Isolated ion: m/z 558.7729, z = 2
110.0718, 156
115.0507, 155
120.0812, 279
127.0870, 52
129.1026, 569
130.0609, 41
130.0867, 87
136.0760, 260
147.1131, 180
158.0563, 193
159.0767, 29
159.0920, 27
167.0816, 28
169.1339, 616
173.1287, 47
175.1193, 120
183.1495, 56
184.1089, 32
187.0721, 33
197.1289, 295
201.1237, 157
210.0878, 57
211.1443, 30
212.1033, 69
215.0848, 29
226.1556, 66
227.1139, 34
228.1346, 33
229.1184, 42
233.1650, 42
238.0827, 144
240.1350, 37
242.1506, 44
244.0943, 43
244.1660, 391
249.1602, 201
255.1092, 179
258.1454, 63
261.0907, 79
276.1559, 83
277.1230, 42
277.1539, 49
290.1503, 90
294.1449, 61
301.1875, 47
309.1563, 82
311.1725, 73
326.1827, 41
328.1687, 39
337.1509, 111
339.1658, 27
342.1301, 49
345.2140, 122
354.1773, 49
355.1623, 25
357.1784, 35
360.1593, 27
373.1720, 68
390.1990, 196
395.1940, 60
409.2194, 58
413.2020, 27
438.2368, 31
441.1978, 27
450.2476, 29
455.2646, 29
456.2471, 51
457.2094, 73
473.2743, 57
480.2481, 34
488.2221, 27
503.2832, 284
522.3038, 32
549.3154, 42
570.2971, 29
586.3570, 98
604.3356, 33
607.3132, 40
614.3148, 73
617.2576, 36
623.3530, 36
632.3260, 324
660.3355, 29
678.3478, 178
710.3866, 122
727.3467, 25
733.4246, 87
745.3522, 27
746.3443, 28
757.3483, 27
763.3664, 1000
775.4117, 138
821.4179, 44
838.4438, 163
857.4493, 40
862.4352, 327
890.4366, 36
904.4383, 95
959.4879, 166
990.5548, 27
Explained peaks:
- 147.1131: y1 +K
- 276.1559: y2 +E
- 390.1990: y3 +N
- 503.2832: y4 +L
- 632.3260: y5 +E
- 763.3664: y6 +M
- 862.4352: y7 +V
- 959.4879: y8 +P
- 480.2481: y8²⁺
- 158.0563: b1 +[Carbamyl]-N
- 255.1092: b2 +P
- 354.1773: b3 +V
- 727.3467: b6 +MEL
- 129.1026: y1-H2O
- 130.0867: y1-NH3
- 258.1454: y2-H2O
- 373.1720: y3-NH3
- 614.3148: y5-H2O
- 745.3522: y6-H2O
- 746.3443: y6-NH3
- 238.0827: b2-NH3
- 337.1509: b3-NH3
- 130.0609: a1
- 227.1139: a2
- 326.1827: a3
- 328.1687: int(PVM)
- 339.1658: int(ELN-H2O)
- 357.1784: int(ELN)
- 360.1593: int(VME)
- 457.2094: int(PVME)
- 570.2971: int(PVMEL)
Peptide call: [Carbamyl]-NPVMELNEK
How sure: 99%
Mods: carbamylation on the N-terminus; Formula: C46H77N13O17S; Theoretical neutral mass: 1115.5281 Da; Intensity explained: 44%; Bonds covered: 8 of 8; Measured neutral mass: 1115.531 Da; Order not shown by the fragments: none

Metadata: Sample origin: Homo sapiens. Sample conditions: strain: HEK293T; material: cells; method: Q Exactive, data-dependent MS/MS. Cleavage enzyme: trypsin. For these spectra the fragmentation method was HCD.